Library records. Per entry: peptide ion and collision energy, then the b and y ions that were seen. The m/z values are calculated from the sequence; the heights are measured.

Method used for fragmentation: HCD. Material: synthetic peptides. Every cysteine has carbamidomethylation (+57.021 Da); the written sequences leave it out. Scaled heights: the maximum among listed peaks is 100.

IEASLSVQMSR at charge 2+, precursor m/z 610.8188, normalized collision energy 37
175.119 17 y1
243.134 76 b2
262.151 8 y2
314.171 13 b3
393.191 11 y3
401.203 4 b4
514.287 2 b5
521.250 20 y4
620.318 20 y5
707.350 74 y6
820.435 28 y7
907.467 45 y8
978.504 100 y9
1107.546 27 y10

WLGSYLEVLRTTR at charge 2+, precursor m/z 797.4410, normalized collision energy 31
175.119 100 y1
276.167 11 y2
300.171 56 b2
357.192 15 b3
373.238 13 y6++
377.214 31 y3
619.349 11 y10++
647.859 69 y11++
704.401 46 y12++
745.468 59 y6
849.414 15 b7
874.510 13 y7
987.595 20 y8
1150.658 11 y9
1217.668 22 b10
1294.711 52 y11
1419.763 54 b12

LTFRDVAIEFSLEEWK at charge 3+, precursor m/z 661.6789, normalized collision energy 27
147.113 18 y1
215.139 15 b2
333.192 17 y2
362.207 5 b3
396.200 5 y6++
402.224 11 b7++
462.235 12 y3
469.735 14 y7++
523.287 14 b9++
534.256 7 y8++
591.277 30 y4
633.336 7 b5
704.361 29 y5
732.404 11 b6
791.393 62 y6
803.441 100 b7
884.949 10 y14++
916.525 48 b8
938.462 68 y7
1045.568 48 b9
1067.504 44 y8
1180.589 6 y9

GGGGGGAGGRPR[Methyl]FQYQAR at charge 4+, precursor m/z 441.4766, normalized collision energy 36
115.050 65 b2
172.072 20 b3
175.119 22 y1
229.093 6 b4
246.156 4 y2
374.215 5 y3
431.571 1 y10+++
450.578 26 y11+++
474.257 28 y12+++
493.264 60 y13+++
512.271 99 y14+++
531.278 100 y15+++
537.278 11 y4
540.291 35 y8++
550.285 72 y16+++
569.292 7 y17+++
665.337 7 y5
675.363 3 y11++
710.881 2 y12++
739.392 1 y13++
812.405 9 y6

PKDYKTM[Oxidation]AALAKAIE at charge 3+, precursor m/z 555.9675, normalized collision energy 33
148.060 100 y1
226.155 62 b2
261.145 70 y2
316.674 5 b5++
332.182 5 y3
341.182 33 b3
367.198 8 b6++
440.715 10 b7++
460.277 31 y4
476.234 18 b8++
504.245 16 b4
511.752 33 b9++
531.314 40 y5
568.294 36 b10++
581.829 30 y11++
603.813 47 b11++
632.340 22 b5
644.398 25 y6
663.360 25 y12++
667.860 23 b12++
703.379 83 b13++
715.435 17 y7
720.874 70 y13++
733.388 9 b6
784.921 46 y14++
786.472 21 y8
933.507 6 y9
1022.498 8 b9
1034.555 12 y10
1135.582 4 b10
1206.619 9 b11

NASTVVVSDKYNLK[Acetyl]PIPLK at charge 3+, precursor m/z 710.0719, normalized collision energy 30
147.113 15 y1
186.087 47 b2
260.197 5 y2
273.119 6 b3
284.197 7 y5++
357.250 79 y3
374.167 3 b4
470.334 2 y4
473.235 7 b5
567.386 38 y5
572.304 2 b6
628.392 7 y10++
685.906 6 y11++
729.422 37 y12++
737.492 15 y6
778.956 61 y13++
828.490 100 y14++
850.576 8 y7
878.024 38 y15++
928.548 42 y16++
964.619 24 y8
972.064 71 y17++
991.552 1 b18++
1007.583 5 y18++
1127.682 21 y9
1255.777 5 y10
1457.836 15 y12
1556.905 6 y13

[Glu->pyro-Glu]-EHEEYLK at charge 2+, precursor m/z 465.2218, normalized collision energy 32
147.113 83 y1
249.098 100 b2
260.197 25 y2
378.141 37 b3
409.706 2 y6++
423.260 10 y3
507.183 58 b4
552.303 6 y4
670.247 13 b5
681.345 8 y5

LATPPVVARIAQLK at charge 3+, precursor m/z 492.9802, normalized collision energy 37
147.113 16 y1
185.128 40 b2
260.197 10 y2
286.176 5 b3
388.255 2 y3
449.795 6 y8++
459.293 3 y4
499.329 8 y9++
547.856 100 y10++
572.377 2 y5
596.382 62 y11++
646.906 3 y12++
728.478 2 y6
799.515 11 y7
898.583 22 y8
997.652 13 y9
1094.704 47 y10
1191.757 2 y11

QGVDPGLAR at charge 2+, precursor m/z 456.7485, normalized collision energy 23
175.119 8 y1
186.087 8 b2
246.156 11 y2
257.161 45 y5++
285.156 16 b3
314.674 12 y6++
364.208 14 y7++
392.719 3 y8++
400.183 19 b4
416.262 8 y4
513.314 100 y5
628.341 36 y6
727.410 8 y7
784.431 8 y8